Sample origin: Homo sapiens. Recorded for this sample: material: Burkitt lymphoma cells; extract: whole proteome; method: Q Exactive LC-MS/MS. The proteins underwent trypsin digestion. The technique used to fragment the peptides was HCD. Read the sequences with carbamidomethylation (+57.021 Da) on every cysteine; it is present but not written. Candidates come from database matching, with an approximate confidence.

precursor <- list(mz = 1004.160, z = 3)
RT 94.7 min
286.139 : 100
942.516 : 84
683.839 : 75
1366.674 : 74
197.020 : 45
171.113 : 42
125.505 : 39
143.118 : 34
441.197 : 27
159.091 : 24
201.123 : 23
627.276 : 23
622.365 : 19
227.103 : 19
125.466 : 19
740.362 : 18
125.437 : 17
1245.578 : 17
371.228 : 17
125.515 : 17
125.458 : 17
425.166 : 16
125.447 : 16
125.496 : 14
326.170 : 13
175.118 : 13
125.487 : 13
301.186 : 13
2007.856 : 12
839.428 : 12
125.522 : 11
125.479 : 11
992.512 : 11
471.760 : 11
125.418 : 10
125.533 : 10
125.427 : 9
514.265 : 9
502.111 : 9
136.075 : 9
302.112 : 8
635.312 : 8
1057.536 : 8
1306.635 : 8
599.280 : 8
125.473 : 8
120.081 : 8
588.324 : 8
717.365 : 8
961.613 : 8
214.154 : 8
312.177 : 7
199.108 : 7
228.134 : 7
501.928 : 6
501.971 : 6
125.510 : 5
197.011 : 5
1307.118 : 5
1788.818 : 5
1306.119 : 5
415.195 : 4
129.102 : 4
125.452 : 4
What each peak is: 175.118 y1 +R, 312.177 y2 +H, 588.324 y4 +YI, 717.365 y5 +E, 942.516 y7 +PK, 471.760 y7^2+, 1057.536 y8 +D, 635.312 y10^2+ +PD, 1366.674 y11 +P, 683.839 y11^2+, 1306.119 y21^2+, 171.113 b2 +GL, 286.139 b3 +D, 143.118 a2, 199.108 int. PE-CO, 227.103 int. PE, 228.134 int. VQ, 302.112 int. DW, 326.170 int. DIP, 415.195 int. DWI, 425.166 int. DPPD, 441.197 int. PEVD, 514.265 int. VDWI, 627.276 int. PEVDW, 740.362 int. PEVDWI, 136.075 Y immonium, 159.091 W immonium
Best hit: GLDIPEVDWIVQYDPPDDPKEYIHR via the M+1 peak
Confidence: 0.90
Calculated monoisotopic mass: 3008.4556 Da
Intensity explained: 58%
Cleavages seen: 11 of 24
Species: Homo sapiens
Observed mass: 3009.458 Da (M+1 peak)
Order not shown by the fragments: G1-L2, P5-D14, P16-D17, P19-K20, Y22-I23